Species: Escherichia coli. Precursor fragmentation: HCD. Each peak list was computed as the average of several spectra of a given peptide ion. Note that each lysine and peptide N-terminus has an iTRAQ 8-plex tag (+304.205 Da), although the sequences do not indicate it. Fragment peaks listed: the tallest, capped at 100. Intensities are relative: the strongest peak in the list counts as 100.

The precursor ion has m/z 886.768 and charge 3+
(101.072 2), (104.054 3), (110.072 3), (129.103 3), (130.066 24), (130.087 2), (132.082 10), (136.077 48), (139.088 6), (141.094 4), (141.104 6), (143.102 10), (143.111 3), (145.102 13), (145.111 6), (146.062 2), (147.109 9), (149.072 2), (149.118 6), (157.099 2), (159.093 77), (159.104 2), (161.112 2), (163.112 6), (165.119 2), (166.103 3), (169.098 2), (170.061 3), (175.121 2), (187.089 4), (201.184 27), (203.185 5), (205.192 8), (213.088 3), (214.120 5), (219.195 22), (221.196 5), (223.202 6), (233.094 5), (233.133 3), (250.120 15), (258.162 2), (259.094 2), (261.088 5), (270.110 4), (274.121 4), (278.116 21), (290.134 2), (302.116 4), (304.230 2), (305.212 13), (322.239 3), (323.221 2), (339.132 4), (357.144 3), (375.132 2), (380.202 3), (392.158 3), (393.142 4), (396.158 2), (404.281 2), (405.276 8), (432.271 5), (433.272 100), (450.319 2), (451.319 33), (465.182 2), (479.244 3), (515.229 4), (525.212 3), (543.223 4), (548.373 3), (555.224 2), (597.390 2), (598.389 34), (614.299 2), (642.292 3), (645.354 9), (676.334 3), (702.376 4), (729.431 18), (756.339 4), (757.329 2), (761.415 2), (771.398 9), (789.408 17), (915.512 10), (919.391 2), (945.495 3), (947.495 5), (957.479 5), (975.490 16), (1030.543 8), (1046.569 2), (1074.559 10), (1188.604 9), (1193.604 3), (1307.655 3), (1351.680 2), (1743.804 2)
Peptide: QPDGSWVNYNYDWMFK
ID confidence: very strong
Marked peaks: y1+ +K = 451.319, y2+ +F = 598.389, y3+ +M = 729.431, y4+ +W = 915.512, y5+ +D = 1030.543, y6+ +Y = 1193.604, y7+ +N = 1307.655, b1+ +Q = 433.272, b3+ +PD = 645.354, b4+ +G = 702.376, b5+ +S = 789.408, b6+ +W = 975.490, b7+ +V = 1074.559, b8+ +N = 1188.604, b12+ = 1743.804, b5-H2O+ = 771.398, b6-H2O+ = 957.479, a1+ = 405.276, a5+ = 761.415, a6+ = 947.495, a7+ = 1046.569, int PD = 213.088, int VN = 214.120, int NY-CO = 250.120, int PDG = 270.110, int SW = 274.121, int NY = 278.116, int DW = 302.116, int PDGS = 357.144, int NYN = 392.158, int NYD = 393.142, int YDW = 465.182, int PDGSW = 543.223, int NYNY = 555.224, int PDGSWV = 642.292, Q immonium = 101.072, M immonium = 104.054, Y immonium = 136.077, W immonium = 159.093, cleaved tag = 305.212